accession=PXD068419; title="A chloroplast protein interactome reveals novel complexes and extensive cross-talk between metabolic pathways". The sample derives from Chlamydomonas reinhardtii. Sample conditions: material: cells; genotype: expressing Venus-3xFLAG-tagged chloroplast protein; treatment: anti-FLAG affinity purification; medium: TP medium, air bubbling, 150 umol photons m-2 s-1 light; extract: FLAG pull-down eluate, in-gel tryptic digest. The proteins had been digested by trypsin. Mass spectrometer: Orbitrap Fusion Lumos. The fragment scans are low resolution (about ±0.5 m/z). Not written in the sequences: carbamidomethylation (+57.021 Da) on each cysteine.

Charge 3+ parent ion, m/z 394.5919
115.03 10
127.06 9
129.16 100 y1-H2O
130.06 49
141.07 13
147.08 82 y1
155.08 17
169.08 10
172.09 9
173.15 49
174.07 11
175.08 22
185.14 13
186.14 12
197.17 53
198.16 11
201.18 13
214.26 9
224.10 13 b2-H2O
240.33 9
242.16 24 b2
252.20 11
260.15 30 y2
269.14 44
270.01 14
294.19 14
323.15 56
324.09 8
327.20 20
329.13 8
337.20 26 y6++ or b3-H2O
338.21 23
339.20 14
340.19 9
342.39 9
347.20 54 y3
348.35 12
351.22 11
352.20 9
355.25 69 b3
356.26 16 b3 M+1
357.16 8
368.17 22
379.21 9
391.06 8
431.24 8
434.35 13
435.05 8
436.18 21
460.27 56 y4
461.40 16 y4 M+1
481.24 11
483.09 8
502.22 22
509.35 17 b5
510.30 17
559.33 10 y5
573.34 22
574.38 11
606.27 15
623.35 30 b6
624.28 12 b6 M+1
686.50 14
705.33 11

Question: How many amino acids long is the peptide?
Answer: Peptide length = 11 residues.

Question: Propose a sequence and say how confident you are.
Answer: KLIPGNVISLK (0.99)

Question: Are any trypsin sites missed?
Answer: Missed sites: 1, after K1.

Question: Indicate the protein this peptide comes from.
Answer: Small ribosomal subunit protein uS2c (rps2-1, O47027), residues 28 to 38; the same sequence is also encoded elsewhere (other genes: 1).